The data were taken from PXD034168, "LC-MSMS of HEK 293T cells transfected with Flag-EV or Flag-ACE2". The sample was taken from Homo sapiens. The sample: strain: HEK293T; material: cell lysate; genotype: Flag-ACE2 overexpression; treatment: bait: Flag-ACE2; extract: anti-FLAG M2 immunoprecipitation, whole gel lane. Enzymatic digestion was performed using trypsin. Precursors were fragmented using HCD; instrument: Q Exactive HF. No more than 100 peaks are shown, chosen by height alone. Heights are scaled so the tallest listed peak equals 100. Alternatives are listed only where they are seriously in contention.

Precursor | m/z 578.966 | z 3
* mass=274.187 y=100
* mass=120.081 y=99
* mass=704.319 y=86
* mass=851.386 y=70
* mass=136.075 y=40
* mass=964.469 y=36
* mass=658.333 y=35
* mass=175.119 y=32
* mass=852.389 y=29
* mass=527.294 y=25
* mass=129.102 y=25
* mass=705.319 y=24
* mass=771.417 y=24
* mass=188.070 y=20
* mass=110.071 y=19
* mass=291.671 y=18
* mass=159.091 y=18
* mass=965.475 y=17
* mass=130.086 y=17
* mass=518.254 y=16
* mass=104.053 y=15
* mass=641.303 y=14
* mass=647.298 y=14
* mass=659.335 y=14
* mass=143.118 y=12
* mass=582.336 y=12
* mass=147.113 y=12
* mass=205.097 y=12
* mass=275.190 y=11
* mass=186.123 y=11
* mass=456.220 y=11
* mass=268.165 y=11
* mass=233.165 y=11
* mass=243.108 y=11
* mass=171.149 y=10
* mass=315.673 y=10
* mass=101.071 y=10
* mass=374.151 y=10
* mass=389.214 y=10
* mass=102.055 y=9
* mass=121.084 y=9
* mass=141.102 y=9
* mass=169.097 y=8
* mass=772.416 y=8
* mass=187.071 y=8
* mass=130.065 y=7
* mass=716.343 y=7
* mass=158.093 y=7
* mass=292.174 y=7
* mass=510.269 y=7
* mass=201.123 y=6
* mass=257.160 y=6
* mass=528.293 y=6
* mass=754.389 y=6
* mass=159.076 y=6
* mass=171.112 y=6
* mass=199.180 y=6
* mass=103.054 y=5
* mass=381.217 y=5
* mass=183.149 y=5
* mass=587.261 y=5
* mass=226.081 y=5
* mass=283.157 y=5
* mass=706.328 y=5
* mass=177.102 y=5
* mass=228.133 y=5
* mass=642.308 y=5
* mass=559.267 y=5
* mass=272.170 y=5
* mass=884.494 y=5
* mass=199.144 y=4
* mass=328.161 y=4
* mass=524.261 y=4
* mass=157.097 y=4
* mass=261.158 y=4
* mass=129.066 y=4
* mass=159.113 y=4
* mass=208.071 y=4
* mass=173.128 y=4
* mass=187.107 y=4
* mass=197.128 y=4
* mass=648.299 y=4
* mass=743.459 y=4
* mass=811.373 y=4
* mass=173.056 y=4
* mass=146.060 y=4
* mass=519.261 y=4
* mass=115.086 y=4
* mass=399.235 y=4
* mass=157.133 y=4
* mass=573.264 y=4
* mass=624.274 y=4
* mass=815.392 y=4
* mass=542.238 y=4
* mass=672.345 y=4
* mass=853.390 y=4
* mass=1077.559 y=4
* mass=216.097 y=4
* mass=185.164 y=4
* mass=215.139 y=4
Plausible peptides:
1) [Carbamidomethyl]-VKNQMILFGEEDVR, 85%
2) VK[Carbamidomethyl]NQMILFGEEDVR, 5%
Positional isomers that this scan does not fully resolve.
Theoretical neutral mass: 1733.8771 Da; Species: Homo sapiens; Precursor neutral mass: 1733.876 Da; Residues whose order the peaks leave open: K2-N3
Annotation, taking the likeliest candidate:
101.071 → immonium Q
102.055 → immonium E
104.053 → immonium M
120.081 → immonium F
121.084 → immonium F 13C
129.102 → a1
157.097 → b1
158.093 → y1-NH3
159.076 → GE-CO internal
175.119 → y1
177.102 → FG-CO internal
187.071 → GE internal
205.097 → FG internal
233.165 → LF-CO internal
243.108 → NQ internal
257.160 → y2-NH3
261.158 → LF internal
268.165 → b2-NH3
274.187 → y2
275.190 → y2 13C
374.151 → NQM internal
389.214 → y3
399.235 → b3
510.269 → b4-NH3
518.254 → y4
519.261 → y4 13C
527.294 → b4
528.293 → b4 13C
641.303 → b5-NH3
642.308 → b5-NH3 13C
647.298 → y5
648.299 → y5 13C
658.333 → b5
659.335 → b5 13C
704.319 → y6
705.319 → y6 13C
706.328 → y6 13C2
754.389 → b6-NH3
771.417 → b6
772.416 → b6 13C
851.386 → y7
852.389 → y7 13C
853.390 → y7 13C2
884.494 → b7
964.469 → y8
965.475 → y8 13C
1077.559 → y9